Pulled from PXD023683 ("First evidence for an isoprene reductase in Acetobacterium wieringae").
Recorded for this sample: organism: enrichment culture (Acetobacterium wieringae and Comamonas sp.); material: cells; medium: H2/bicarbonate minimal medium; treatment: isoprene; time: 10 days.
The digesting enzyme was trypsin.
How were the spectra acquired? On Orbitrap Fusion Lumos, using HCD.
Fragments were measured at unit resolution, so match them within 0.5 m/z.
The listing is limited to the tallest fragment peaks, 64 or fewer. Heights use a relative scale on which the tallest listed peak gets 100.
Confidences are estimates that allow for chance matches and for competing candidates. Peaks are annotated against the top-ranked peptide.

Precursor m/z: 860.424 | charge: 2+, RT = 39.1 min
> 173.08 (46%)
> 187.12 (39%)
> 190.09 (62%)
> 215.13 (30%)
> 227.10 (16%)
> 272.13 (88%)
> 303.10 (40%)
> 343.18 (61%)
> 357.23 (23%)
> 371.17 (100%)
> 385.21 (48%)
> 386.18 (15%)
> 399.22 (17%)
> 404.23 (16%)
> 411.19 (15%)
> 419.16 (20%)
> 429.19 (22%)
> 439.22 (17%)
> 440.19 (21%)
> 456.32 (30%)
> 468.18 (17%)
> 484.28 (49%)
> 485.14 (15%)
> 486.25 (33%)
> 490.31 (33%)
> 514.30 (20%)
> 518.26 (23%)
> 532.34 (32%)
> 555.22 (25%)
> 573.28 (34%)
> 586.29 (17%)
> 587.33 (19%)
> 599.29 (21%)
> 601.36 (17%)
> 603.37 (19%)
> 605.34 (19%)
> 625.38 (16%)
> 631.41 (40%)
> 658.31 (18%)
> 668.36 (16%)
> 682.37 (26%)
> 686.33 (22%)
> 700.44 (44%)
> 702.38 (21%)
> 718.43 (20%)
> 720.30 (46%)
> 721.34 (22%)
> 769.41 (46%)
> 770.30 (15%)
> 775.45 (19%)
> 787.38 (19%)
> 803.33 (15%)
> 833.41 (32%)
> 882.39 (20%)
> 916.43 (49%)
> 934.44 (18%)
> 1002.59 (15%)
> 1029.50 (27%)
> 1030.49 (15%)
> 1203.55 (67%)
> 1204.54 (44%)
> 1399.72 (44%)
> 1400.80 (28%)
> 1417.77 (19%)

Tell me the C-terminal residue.
The residue is asparagine (N).

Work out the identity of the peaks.
173.08 [y2-NH3], 190.09 [y2], 272.13 [b3], 303.10 [y3], 343.18 [a4], 371.17 [b4], 404.23 [y4], 456.32 [a5], 484.28 [b5], 485.14 [b5 M+1], 603.37 [a6], 631.41 [b6], 700.44 [b7-H2O], 702.38 [y7-NH3], 718.43 [b7], 775.45 [b8], 1002.59 [y10], 1203.55 [b12], 1204.54 [b12 M+1], 1399.72 [b14-H2O], 1400.80 [b14-H2O M+1], 1417.77 [b14]

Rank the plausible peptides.
VGDVIFSGPESDITIGN
Estimated confidence: 0.99

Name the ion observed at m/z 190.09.
The signal at m/z 190.09 is annotated y2: the last 2 residues (GN), charge 1+.

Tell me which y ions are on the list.
y2, y3, y4 and y10.

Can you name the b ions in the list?
b3, b4, b5, b6, b7, b8, b12 and b14.